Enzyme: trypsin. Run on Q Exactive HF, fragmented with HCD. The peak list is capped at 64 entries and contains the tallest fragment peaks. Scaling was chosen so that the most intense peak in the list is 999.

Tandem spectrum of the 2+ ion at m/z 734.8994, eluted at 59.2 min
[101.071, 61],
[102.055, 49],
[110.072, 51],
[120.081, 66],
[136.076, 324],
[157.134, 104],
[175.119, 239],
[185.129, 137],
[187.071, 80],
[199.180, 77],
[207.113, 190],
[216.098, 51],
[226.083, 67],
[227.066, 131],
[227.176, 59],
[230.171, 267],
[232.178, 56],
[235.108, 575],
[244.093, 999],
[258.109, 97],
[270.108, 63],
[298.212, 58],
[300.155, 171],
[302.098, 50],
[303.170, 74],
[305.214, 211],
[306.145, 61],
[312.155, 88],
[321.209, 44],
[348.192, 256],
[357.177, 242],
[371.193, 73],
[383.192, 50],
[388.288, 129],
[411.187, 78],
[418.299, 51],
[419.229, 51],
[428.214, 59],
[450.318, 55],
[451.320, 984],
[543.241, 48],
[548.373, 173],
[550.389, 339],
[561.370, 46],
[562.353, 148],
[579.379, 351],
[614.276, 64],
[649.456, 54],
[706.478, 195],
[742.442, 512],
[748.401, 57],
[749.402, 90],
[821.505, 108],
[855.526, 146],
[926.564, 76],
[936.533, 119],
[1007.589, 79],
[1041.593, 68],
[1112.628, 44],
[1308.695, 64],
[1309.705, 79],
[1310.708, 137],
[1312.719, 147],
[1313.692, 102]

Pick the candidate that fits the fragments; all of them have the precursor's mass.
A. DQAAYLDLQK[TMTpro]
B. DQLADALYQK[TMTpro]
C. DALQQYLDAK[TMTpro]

Best fit: B
Count of matched b and y ions: 3 for A, 12 for B and 5 for C.

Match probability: 0.99
Fragment matches: 101.071 [Imm-Q], 136.076 [Imm-Y], 157.134 [LA-CO internal], 185.129 [LA internal], 187.071 [AD internal], 216.098 [a2+], 226.083 [b2-H2O+], 227.066 [b2-NH3+], 244.093 [b2+], 258.109 [ADA internal], 300.155 [LAD internal], 305.214 [cleaved tag], 348.192 [ALY internal], 357.177 [b3+], 371.193 [LADA internal], 411.187 [b4-NH3+], 428.214 [b4+], 451.320 [y1+], 543.241 [b5+], 561.370 [y2-H2O+], 562.353 [y2-NH3+], 579.379 [y2+], 614.276 [b6+], 742.442 [y3+], 855.526 [y4+], 926.564 [y5+], 1041.593 [y6+], 1112.628 [y7+]